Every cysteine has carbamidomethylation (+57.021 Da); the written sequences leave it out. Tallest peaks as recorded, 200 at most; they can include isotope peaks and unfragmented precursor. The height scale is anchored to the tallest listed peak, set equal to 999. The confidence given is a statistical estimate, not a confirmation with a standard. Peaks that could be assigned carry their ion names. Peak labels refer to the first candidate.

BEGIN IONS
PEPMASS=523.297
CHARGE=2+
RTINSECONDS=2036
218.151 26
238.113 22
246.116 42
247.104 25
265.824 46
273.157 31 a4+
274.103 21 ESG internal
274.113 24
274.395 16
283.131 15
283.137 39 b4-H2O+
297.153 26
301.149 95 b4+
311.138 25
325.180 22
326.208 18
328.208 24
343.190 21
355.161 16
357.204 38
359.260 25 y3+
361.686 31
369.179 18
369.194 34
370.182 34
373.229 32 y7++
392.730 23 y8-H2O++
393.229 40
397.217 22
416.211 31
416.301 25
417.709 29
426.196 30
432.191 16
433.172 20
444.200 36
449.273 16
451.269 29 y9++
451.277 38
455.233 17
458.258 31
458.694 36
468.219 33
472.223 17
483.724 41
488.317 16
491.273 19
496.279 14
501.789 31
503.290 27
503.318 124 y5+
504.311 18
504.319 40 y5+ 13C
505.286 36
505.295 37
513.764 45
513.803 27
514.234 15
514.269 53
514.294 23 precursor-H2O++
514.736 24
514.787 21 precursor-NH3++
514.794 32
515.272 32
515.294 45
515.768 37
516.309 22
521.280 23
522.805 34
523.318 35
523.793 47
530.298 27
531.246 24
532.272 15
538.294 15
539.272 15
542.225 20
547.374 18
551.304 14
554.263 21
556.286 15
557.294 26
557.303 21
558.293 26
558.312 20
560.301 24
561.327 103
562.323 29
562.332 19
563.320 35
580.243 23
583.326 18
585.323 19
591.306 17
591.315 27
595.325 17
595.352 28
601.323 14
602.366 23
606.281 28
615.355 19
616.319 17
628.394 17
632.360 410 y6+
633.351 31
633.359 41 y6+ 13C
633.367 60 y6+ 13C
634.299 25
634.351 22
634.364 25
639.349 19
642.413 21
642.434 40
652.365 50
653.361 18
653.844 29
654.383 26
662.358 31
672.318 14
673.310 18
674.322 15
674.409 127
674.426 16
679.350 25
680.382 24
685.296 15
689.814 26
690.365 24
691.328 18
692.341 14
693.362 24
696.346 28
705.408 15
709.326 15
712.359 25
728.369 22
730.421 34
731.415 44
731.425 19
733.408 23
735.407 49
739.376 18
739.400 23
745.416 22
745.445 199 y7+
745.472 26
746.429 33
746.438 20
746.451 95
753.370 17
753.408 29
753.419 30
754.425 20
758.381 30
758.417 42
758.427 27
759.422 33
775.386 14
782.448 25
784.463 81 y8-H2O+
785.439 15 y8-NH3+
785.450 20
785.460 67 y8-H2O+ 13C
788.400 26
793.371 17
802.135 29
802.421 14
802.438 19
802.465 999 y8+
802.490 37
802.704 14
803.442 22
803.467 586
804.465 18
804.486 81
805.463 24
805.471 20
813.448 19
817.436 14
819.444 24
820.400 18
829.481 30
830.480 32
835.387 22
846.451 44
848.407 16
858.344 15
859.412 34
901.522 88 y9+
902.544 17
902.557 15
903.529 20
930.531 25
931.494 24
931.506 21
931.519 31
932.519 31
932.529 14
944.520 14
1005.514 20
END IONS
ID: GSVGIESGLVK
Certainty: very strong
Alternative assignments: n/a
Modified residues: none; Formula: C45H80N12O16; Matched intensity: 32%; Protein's organism: Candidatus Lokiarchaeum; Precursor neutral mass: 1044.579 Da; Stretches of unproven order: G1-S2, S7-G8, L9-K11
Another precursor seems to contribute: LEQITLEAK, 2+, precursor 522.80. Ions: 218.151 = y2+; 561.327 = y5+; 585.323 = b5+; 674.409 = y6+; 931.506 = y8+

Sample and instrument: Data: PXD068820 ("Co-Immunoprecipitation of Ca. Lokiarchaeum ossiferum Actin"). The analysed material came from Candidatus Lokiarchaeum ossiferum. Recorded for this sample: material: formaldehyde-crosslinked cell lysate; treatment: anti-Lokiactin antibody pull-down; extract: immunoprecipitation, on-bead digest. enzyme=trypsin. Instrument: timsTOF HT.